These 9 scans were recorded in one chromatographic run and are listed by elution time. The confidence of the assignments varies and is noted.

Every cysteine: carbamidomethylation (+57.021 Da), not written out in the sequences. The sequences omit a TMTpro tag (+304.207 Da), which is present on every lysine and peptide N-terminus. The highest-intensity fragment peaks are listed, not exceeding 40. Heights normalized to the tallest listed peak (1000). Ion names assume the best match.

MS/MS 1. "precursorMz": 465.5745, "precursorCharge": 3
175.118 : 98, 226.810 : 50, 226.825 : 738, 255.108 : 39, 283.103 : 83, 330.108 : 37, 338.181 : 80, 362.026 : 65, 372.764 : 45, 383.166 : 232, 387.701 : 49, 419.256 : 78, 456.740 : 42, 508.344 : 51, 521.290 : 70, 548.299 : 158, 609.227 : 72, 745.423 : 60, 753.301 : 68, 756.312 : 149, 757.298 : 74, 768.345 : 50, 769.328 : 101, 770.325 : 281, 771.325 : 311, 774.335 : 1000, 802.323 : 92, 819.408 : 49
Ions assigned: no assignments
Candidate: no peptide assigned

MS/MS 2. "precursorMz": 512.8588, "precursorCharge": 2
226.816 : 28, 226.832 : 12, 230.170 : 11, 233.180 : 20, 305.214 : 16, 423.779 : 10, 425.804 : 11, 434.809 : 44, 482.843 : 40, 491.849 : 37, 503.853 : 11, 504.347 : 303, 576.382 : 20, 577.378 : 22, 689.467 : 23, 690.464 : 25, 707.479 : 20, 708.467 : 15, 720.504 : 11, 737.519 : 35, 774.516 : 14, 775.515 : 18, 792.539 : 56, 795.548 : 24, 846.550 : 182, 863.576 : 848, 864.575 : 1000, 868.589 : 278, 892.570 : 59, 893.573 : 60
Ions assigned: no assignments
Candidate: no confident match

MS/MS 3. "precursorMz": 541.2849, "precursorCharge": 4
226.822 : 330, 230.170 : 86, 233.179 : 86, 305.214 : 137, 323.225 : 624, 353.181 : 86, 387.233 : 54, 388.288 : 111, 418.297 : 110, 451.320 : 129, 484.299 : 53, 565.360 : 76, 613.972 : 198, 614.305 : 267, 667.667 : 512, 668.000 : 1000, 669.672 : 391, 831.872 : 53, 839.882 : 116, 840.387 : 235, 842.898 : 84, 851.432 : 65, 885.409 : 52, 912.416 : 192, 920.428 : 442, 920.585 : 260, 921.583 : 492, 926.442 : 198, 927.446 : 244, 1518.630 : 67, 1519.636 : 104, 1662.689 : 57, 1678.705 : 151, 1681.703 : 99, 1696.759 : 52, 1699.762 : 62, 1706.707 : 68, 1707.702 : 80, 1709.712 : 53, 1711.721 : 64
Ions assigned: no assignments
Candidate: no peptide assigned

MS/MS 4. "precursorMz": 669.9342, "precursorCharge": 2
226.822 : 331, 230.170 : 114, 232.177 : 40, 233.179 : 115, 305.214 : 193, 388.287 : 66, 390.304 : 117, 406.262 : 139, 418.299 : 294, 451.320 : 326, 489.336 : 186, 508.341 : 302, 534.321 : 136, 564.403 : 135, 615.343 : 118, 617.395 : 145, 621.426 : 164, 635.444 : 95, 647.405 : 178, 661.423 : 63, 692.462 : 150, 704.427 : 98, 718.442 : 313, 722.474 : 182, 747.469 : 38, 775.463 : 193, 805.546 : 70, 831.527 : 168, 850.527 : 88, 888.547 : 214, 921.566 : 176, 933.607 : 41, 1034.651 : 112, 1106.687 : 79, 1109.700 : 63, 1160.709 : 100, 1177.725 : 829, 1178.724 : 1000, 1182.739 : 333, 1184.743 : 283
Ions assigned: [(451.320, "y1 +K"), (564.403, "y2 +L"), (635.444, "y3 +A"), (722.474, "y4 +S"), (850.527, "y5 +Q"), (921.566, "y6 +A"), (418.299, "b1 +L"), (489.336, "b2 +A"), (617.395, "b3 +Q"), (704.427, "b4 +S"), (775.463, "b5 +A"), (888.547, "b6 +L"), (390.304, "a1"), (747.469, "a5"), (661.423, "prec-NH3++"), (305.214, "tag ion")]
Candidate: LAQSALK, 95%
Molecular formula: C48[13C]14H109N11[15N]4O16
Mass error: +0.8 ppm
Intensity explained: 33%
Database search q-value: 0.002

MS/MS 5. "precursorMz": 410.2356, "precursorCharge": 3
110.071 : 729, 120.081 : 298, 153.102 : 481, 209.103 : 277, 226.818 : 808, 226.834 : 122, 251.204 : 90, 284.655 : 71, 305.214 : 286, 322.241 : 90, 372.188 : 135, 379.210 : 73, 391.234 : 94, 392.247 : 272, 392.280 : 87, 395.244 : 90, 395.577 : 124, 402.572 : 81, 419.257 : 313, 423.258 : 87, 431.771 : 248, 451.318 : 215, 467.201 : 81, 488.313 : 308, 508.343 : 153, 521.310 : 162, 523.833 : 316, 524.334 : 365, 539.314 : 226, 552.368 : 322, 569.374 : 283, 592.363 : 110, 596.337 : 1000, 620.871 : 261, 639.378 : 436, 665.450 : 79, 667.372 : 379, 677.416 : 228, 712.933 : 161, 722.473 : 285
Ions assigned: no assignments
Candidate: unidentified

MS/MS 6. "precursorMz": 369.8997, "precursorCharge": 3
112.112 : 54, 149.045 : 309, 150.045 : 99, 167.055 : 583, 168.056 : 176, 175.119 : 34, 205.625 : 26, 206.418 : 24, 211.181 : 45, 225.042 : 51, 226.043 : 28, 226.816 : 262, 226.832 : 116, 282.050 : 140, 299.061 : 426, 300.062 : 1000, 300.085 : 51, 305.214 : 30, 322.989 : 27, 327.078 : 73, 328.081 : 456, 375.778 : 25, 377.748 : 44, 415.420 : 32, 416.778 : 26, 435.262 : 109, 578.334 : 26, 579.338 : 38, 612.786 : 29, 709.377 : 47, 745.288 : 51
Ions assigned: no assignments
Candidate: no confident match

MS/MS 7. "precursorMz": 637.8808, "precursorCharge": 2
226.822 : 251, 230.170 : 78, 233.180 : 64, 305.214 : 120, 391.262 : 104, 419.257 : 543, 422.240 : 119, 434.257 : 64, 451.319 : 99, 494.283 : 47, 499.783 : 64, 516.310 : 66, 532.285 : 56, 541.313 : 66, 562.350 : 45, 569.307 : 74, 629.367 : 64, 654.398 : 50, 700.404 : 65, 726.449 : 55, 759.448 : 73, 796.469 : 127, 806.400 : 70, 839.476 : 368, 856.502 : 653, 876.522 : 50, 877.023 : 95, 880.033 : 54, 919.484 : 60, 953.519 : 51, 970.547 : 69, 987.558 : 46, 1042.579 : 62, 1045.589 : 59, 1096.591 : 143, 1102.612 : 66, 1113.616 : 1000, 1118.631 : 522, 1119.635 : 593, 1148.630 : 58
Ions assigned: [(759.448, "y6"), (856.502, "y7 +P"), (419.257, "b1 +N"), (516.310, "b2 +P"), (726.449, "b4 +PL"), (987.558, "b6 +NF"), (532.285, "y4-NH3"), (839.476, "y7-NH3"), (391.262, "a1"), (629.367, "prec-NH3++"), (422.240, "int PPLN"), (569.307, "int PPLNF"), (305.214, "tag ion")]
Candidate: NPPLNFLR, 70%; alternatively other, 30%

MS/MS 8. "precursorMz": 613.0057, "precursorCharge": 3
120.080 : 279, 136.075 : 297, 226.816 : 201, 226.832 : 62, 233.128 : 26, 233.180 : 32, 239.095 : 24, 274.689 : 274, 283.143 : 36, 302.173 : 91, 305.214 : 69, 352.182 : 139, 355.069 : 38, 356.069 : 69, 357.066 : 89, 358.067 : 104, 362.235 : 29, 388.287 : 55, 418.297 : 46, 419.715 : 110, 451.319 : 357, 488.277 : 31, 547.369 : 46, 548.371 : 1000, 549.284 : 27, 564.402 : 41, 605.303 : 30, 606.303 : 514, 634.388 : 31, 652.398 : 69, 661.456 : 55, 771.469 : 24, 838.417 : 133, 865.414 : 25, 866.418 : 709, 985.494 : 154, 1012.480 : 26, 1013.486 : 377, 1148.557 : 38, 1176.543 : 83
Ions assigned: no assignments
Candidate: unknown

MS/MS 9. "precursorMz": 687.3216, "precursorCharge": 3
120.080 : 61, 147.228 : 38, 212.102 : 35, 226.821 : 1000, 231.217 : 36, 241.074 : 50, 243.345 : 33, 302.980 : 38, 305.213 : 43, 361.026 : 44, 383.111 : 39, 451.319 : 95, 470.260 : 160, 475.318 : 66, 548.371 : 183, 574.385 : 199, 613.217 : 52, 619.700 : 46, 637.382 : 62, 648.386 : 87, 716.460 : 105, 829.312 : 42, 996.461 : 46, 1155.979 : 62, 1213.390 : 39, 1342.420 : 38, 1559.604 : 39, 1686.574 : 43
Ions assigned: no assignments
Candidate: unidentified

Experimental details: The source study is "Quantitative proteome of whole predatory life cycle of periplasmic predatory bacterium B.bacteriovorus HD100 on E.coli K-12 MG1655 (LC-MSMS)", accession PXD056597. The sample comes from Bdellovibrio bacteriovorus HD100. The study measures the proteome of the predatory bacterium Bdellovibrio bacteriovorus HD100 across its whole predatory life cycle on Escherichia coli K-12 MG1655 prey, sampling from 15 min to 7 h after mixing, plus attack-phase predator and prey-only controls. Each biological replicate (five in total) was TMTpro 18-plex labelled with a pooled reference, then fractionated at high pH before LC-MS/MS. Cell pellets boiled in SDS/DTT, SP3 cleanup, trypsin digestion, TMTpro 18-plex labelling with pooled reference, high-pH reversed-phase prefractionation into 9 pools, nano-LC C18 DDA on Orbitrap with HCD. Recorded for this sample: strain: HD100 and K-12 MG1655; material: cell pellet; genotype: wild type; medium: Ca/HEPES buffer. Proteins were digested with trypsin. The experiment used Orbitrap Fusion Lumos as its mass spectrometer.